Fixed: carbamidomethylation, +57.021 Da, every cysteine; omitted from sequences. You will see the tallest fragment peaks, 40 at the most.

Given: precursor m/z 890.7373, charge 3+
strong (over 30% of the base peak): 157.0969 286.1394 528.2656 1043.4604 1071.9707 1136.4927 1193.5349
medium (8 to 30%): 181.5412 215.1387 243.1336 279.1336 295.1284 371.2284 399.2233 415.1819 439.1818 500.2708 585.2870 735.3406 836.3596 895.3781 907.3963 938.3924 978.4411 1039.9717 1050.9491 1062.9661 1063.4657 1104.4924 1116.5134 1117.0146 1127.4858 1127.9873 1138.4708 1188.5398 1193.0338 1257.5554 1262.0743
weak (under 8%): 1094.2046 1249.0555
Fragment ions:
m/z 157.0969: b2+
m/z 215.1387: internal EI-CO
m/z 243.1336: internal EI
m/z 286.1394: b3+
m/z 295.1284: y2+
m/z 371.2284: a4+
m/z 399.2233: b4+
m/z 439.1818: y4+
m/z 500.2708: a5+
m/z 528.2656: b5+
m/z 585.2870: b6+
m/z 836.3596: y7+
m/z 907.3963: y8+
m/z 938.3924: y16++
m/z 1039.9717: y19-CH4SO++
m/z 1043.4604: y18++
m/z 1062.9661: y19-H2O++
m/z 1063.4657: y19-NH3++
m/z 1071.9707: y19++
m/z 1104.4924: y20-CH4SO++
m/z 1116.5134: b20++
m/z 1117.0146: b20++ 13C
m/z 1127.4858: y20-H2O++
m/z 1127.9873: y20-NH3++
m/z 1136.4927: y20++
m/z 1188.5398: b22++
m/z 1193.0338: y21++
m/z 1193.5349: y21++ 13C
m/z 1257.5554: y22++
m/z 1262.0743: b23++
Proposed peptides:
1. GVEIEGPLSTETNWDIAHM(ox)ISGFE, carrying a sodium ion in place of a proton (+21.982 Da) at an undetermined site 0.40
Observed mass: 2669.190 Da

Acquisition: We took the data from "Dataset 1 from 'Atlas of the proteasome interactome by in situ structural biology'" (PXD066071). The sample was taken from Homo sapiens. Protein cleavage by trypsin. Spectra were acquired on Orbitrap Eclipse.